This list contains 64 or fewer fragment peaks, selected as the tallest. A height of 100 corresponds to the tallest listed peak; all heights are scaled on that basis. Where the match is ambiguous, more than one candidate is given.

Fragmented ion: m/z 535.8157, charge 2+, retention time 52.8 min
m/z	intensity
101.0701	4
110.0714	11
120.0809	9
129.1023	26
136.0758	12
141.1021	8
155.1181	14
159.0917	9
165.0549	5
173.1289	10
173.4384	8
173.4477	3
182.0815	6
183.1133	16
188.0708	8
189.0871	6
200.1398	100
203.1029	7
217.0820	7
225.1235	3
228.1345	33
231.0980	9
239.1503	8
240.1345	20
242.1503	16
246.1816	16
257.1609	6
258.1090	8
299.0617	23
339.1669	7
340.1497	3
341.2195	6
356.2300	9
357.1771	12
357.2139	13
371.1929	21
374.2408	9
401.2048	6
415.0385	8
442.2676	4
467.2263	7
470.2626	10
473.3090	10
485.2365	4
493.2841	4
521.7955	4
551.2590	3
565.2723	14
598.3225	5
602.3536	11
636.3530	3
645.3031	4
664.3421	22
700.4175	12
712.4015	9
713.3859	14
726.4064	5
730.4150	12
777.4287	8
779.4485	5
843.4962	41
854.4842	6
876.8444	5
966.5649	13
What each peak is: 101.0701 is Imm-Q, 200.1398 is a2, 228.1345 is b2, 246.1816 is y2, 341.2195 is b3, 356.2300 is y3-H2O, 357.2139 is y3-NH3, 371.1929 is int(IQE), 374.2408 is y3, 470.2626 is int(IQEV), 473.3090 is y4, 485.2365 is int(QEVQ), 598.3225 is b5, 602.3536 is y5, 712.4015 is y6-H2O, 713.3859 is y6-NH3, 730.4150 is y6, 843.4962 is y7
Candidates: {"NIIQEVQKV": "very high"}
Modifications: none | Monoisotopic mass: 1069.6132 Da | Precursor mass error: +3.4 ppm | Bond coverage: 6 of 8 | Taxon: Homo sapiens | Order taken from the database: N1-I2, K8-V9
Apparently also in the isolation window: IENAHVLLY (2+), giving 182.0815 is y1, 357.1771 is b3, 565.2723 is b5, 664.3421 is b6, 777.4287 is b7

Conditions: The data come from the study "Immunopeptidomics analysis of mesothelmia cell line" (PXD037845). The biological material was derived from Homo sapiens. Protease: none. Instrument for these spectra: Orbitrap Fusion.